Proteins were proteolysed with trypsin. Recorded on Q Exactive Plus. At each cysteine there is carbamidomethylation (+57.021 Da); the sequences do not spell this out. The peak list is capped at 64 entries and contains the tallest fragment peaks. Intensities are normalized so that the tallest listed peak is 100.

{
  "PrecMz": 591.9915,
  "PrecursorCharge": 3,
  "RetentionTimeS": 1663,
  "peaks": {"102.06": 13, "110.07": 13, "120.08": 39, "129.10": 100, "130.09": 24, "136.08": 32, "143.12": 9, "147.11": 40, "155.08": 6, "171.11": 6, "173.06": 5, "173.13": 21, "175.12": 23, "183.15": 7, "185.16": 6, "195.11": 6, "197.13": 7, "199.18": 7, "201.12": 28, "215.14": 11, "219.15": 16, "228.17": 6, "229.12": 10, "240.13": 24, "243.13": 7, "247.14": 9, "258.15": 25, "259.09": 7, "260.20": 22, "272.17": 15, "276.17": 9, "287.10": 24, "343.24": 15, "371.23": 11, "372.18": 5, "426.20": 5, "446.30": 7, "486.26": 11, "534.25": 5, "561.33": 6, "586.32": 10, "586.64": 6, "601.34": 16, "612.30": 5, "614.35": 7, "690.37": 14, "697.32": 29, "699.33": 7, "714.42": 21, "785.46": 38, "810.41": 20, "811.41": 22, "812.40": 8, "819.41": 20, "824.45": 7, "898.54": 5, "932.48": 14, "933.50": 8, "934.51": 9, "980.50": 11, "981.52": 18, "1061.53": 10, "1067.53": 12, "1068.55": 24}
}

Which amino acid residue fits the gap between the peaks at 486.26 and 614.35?
The match is lysine (K): gap 128.09, residue mass 128.09.

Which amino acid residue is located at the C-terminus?
K (lysine).

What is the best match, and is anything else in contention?
KEEVKVEIEEDSVLK
Est. probability: 0.99

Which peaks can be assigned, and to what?
147.11 (y1), 260.20 (y2), 446.30 (y4), 561.33 (y5), 690.37 (y6), 819.41 (y7), 932.48 (y8), 1061.53 (y9), 258.15 (b2), 486.26 (b4), 614.35 (b5), 129.10 (y1-18), 130.09 (y1-17), 215.14 (y4-17(2+)), 240.13 (b2-18), 824.45 (b7-18), 586.32 (p-17(3+)), 102.06 (imm(E))
Probably mixed in: ISGLIYEETR, charge 2, m/z 590.82; its peaks: 175.12 (y1), 201.12 (b2), 276.17 (y2), 534.25 (y4), 697.32 (y5), 810.41 (y6), 980.50 (y8)